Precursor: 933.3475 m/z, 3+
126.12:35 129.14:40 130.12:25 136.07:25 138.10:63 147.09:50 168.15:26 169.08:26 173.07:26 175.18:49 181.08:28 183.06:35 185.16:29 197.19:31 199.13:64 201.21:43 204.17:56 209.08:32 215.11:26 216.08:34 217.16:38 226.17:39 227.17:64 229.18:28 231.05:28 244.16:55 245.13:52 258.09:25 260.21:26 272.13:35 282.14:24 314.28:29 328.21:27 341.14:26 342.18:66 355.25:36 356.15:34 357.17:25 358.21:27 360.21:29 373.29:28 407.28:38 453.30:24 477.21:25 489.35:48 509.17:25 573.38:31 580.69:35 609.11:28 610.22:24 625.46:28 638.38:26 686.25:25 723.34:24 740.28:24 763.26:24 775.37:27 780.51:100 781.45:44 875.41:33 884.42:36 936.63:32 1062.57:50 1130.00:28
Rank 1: not identified

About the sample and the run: Sample origin: Mus musculus. Measurements were performed with Orbitrap Fusion Lumos as the instrument. MS2 resolution: low (0.5 m/z tolerance).